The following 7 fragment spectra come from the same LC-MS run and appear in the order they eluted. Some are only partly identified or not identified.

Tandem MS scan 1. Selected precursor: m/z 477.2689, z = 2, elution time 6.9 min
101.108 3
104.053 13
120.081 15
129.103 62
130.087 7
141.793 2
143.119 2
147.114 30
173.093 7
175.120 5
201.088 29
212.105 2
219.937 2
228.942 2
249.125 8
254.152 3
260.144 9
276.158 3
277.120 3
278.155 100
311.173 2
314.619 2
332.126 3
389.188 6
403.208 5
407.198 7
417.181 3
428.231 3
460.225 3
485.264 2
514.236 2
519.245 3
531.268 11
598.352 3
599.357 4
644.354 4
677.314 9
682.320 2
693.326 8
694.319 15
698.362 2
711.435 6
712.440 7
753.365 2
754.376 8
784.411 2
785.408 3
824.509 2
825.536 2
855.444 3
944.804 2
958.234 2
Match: none found

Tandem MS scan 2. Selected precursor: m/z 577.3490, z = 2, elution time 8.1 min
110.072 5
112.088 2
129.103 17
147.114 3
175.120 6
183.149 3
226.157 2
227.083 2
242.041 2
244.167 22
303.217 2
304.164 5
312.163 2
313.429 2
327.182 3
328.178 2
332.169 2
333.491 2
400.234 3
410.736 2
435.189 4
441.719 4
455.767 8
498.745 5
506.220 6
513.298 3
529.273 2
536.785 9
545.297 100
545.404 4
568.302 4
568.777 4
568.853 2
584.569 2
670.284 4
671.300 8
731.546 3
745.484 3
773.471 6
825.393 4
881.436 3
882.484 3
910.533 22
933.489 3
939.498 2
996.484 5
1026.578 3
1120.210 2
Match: RKDIFIHPK (prob. 60%)
Identified fragments: 110.07 (immonium H) | 112.09 (immonium R-NH3) | 129.10 (y(1)-H2O) | 147.11 (y(1)) | 226.16 (y(2)-H2O) | 244.17 (y(2)) | 400.23 (b(3)) | 455.77 (b(7)++) | 773.47 (b(6)) | 910.53 (b(7))

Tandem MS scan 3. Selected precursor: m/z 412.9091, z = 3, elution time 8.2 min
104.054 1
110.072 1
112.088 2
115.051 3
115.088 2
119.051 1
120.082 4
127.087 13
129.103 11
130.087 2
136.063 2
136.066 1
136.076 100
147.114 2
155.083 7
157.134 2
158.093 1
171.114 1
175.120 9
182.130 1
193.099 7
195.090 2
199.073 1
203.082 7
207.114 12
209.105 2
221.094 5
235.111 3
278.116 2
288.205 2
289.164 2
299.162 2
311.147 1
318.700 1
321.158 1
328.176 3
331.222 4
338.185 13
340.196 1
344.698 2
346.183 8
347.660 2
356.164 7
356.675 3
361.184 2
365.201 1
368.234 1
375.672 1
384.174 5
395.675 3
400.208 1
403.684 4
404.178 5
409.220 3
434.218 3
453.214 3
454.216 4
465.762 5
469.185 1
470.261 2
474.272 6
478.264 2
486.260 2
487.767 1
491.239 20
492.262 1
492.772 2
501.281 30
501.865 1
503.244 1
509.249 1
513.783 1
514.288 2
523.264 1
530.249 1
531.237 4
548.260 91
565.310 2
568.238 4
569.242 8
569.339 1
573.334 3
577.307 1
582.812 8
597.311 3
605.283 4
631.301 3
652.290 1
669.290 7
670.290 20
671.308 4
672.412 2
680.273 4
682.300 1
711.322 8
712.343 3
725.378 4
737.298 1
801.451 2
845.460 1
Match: VKAHEVVLADR (prob. 75%)
Identified fragments: 110.07 (immonium H) | 112.09 (immonium R-NH3) | 158.09 (y(1)-NH3) | 175.12 (y(1)) | 361.18 (y(3)) | 474.27 (y(4)) | 565.31 (b(5)) | 573.33 (y(5)) | 672.41 (y(6)) | 801.45 (y(7))

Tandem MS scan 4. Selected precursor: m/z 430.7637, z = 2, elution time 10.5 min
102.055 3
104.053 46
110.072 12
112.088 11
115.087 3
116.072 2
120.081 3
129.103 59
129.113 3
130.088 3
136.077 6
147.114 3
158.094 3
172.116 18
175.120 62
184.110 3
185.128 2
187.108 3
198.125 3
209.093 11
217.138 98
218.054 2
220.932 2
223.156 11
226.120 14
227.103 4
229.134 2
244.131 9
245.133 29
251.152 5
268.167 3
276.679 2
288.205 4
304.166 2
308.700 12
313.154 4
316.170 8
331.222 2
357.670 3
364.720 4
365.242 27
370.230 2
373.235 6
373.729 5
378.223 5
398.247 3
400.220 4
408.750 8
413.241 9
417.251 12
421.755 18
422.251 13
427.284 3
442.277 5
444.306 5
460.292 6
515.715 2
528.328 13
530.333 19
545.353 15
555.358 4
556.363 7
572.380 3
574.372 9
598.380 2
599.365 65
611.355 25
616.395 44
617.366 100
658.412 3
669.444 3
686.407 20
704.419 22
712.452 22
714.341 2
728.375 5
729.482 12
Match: MLATLRR (prob. 95%)
Identified fragments: 104.05 (immonium M) | 112.09 (immonium R-NH3) | 129.11 (immonium R) | 158.09 (y(1)-NH3) | 175.12 (y(1)) | 185.13 (int. LA) | 217.14 (a(2)) | 245.13 (b(2)) | 308.70 (y(5)++) | 316.17 (b(3)) | 331.22 (y(2)) | 365.24 (y(6)++) | 421.76 (precursor-H2O++) | 422.25 (precursor-NH3++) | 427.28 (y(3)-NH3) | 442.28 (int. ATLR) | 444.31 (y(3)) | 528.33 (y(4)-NH3) | 545.35 (y(4)) | 598.38 (y(5)-H2O) | 599.37 (y(5)-NH3) | 616.40 (y(5)) | 658.41 (a(6)) | 686.41 (b(6)) | 712.45 (y(6)-NH3) | 729.48 (y(6))

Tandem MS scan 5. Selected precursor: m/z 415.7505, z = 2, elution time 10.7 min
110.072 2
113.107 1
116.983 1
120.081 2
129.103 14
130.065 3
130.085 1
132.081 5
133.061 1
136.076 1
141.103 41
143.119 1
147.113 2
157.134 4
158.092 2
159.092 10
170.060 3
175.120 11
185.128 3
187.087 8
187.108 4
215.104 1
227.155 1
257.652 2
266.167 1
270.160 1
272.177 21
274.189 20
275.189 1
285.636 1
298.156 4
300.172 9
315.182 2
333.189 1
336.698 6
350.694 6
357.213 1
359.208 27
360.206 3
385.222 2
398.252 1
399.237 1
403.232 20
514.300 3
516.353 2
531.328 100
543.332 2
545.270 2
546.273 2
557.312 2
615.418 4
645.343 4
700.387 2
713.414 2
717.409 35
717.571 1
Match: none found

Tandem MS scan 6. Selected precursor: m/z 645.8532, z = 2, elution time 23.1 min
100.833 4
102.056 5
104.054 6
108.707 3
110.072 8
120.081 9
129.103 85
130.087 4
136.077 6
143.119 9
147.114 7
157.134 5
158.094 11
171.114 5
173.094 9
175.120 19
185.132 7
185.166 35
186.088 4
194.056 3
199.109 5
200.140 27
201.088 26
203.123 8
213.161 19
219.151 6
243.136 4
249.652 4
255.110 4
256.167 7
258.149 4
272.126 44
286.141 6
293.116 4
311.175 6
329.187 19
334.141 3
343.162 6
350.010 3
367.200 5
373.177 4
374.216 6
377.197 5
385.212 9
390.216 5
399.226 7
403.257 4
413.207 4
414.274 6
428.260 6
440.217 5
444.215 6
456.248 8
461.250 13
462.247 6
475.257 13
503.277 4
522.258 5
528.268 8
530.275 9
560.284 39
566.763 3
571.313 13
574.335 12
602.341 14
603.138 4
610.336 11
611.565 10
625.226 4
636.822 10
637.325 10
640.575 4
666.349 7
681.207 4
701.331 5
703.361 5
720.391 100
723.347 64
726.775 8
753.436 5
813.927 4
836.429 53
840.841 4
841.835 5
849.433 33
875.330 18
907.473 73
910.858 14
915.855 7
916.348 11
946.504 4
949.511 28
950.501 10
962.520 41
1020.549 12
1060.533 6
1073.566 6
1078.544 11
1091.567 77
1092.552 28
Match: AKELEPFVMAR (prob. 95%)
Identified fragments: 102.06 (immonium E) | 104.05 (immonium M) | 120.08 (immonium F) | 158.09 (y(1)-NH3) | 175.12 (y(1)) | 200.14 (b(2)) | 311.18 (b(3)-H2O) | 329.19 (b(3)) | 377.20 (y(3)) | 571.31 (b(5)) | 610.34 (y(10)++) | 703.36 (y(6)-NH3) | 720.39 (y(6)) | 849.43 (y(7)) | 962.52 (y(8)) | 1073.57 (y(9)-H2O) | 1091.57 (y(9))
Another precursor seems to contribute: AEALALYGEGAAR (2+, m/z 646.34): 201.09 (b(2)) | 272.13 (b(3)) | 374.22 (y(4)) | 385.21 (b(4)) | 456.25 (b(5)) | 560.28 (y(6)) | 723.35 (y(7)) | 836.43 (y(8)) | 907.47 (y(9)) | 1020.55 (y(10))

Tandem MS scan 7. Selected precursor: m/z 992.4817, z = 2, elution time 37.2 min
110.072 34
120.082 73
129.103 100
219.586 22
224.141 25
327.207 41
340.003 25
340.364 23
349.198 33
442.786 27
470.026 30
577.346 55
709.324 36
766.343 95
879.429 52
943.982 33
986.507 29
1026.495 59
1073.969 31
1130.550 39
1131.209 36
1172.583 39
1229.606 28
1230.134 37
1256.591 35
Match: unassigned

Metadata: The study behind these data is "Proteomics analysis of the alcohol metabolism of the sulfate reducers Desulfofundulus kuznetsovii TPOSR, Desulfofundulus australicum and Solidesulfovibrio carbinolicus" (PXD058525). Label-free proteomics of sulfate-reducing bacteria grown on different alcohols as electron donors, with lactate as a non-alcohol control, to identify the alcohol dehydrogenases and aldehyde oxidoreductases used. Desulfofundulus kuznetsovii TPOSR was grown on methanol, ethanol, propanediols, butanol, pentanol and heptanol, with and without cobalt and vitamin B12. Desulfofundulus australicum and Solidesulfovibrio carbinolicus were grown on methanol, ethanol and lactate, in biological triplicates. The digestion used trypsin. Acquired on Orbitrap Exploris 480 with HCD.